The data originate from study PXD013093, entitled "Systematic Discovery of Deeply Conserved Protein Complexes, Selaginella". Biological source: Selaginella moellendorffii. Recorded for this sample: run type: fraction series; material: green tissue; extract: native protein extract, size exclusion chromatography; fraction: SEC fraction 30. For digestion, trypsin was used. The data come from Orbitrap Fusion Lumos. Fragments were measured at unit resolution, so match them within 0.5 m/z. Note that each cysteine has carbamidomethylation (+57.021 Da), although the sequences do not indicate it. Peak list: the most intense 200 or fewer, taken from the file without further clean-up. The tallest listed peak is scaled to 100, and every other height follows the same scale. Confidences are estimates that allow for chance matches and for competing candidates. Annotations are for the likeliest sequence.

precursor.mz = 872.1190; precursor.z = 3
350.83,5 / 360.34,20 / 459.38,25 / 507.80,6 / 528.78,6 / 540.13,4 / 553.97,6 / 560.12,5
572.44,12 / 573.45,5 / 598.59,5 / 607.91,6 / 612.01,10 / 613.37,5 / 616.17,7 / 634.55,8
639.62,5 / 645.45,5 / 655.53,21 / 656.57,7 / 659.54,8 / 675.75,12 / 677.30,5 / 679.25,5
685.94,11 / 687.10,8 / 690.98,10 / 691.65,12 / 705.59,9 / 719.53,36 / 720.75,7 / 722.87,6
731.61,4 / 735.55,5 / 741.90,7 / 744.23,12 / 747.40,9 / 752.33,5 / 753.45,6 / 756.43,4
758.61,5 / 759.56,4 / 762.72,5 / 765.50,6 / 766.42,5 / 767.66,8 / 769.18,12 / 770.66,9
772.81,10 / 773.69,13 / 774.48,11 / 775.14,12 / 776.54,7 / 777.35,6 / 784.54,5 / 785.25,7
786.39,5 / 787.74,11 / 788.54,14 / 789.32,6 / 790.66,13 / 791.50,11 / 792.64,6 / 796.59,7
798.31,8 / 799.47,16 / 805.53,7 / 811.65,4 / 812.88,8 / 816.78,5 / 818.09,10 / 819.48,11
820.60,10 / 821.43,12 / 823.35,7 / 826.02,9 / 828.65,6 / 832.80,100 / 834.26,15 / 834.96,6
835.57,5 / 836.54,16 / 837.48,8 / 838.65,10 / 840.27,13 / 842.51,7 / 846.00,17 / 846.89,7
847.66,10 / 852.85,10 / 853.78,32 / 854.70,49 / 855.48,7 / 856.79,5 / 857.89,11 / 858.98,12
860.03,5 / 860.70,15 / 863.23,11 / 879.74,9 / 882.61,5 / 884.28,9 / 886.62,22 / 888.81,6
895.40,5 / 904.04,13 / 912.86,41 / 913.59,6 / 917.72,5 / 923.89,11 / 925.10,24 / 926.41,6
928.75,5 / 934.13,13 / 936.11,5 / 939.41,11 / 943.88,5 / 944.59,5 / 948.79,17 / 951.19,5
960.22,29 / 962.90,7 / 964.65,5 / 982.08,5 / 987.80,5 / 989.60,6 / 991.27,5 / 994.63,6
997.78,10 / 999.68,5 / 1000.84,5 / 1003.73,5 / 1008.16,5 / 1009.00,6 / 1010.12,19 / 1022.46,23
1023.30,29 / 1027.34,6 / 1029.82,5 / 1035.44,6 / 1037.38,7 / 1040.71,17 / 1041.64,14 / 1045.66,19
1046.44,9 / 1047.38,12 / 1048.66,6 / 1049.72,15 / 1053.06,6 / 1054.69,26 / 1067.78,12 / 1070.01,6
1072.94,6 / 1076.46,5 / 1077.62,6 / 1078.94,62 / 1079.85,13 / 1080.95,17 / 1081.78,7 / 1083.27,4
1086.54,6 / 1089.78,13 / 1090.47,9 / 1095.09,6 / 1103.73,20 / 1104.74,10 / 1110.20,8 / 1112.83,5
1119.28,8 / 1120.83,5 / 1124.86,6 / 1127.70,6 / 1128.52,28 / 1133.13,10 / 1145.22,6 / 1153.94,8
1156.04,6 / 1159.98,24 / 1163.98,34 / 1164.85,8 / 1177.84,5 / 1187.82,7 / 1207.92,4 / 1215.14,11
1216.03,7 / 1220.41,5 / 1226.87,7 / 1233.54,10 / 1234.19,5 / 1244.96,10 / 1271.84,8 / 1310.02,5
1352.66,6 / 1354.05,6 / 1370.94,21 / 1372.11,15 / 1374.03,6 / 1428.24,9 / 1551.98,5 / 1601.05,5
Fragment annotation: 360.34 y3 +ANR, 459.38 y4 +V, 572.44 y5 +L, 719.53 y6 +F, 790.66 y7 +A, 1040.71 y9 +YS, 1187.82 y10 +F, 838.65 y15 2+, 923.89 y17 2+ +IG, 882.61 b9, 1067.78 b11 +GQ, 1271.84 b13 +FG, 685.94 b14 2+ +V, 912.86 b18 2+, 948.79 b19 2+ +A, 1078.94 b21 2+ +FL, 1163.98 b23 2+ +VA, 705.59 b15-H2O 2+, 573.45 y5 isotope
Putative IDs:
  AALGDNNLIGQFGVGFYSAFLVANR, probability 99%
Modifications: none
Chemical formula: C120H180N32O34
Theoretical neutral mass: 2613.3340 Da
Precursor mass error: +0.5 ppm
Matched intensity: 17%
Bond coverage: 14 of 24
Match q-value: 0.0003
Observed mass: 2613.335 Da
Stretches of unproven order: A1-L8, F12-G13, Y17-S18, N24-R25